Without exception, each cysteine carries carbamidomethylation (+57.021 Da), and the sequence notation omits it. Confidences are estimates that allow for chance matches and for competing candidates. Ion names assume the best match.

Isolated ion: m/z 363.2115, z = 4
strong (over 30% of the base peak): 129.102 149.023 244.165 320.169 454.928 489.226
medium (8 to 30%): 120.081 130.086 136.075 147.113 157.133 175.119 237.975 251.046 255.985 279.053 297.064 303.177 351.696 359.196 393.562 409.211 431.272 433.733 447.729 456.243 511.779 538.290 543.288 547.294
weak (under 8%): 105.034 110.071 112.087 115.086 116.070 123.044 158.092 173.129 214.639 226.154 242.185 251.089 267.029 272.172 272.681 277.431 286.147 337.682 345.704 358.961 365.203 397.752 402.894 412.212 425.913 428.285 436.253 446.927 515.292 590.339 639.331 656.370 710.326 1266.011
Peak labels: [(112.087, "imm R-17"), (129.102, "y1-18"), (130.086, "y1-17"), (147.113, "y1"), (226.154, "y2-18"), (244.165, "y2"), (320.169, "b5^2+"), (365.203, "b10^3+"), (402.894, "b11^3+"), (412.212, "b7^2+"), (428.285, "y4"), (447.729, "b8^2+"), (511.779, "b9^2+"), (538.290, "b10-18^2+"), (547.294, "b10^2+"), (639.331, "b5")]
Best candidate: RRNPDSPAKAIPK
Est. probability: 0.99
PTMs: none | Chemical formula: C62H108N22O18 | Cleavages seen: 7 of 12 | Protein: Small ribosomal subunit protein uS15m (MRPS15, P82914) | Organism: Homo sapiens | Observed mass: 1448.817 Da | Residues whose order the peaks leave open: R1-D5, S6-P7

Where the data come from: Species in the dataset: Homo sapiens and Mus musculus. Proteolytic enzyme: trypsin. The mass spectrometer was Q Exactive.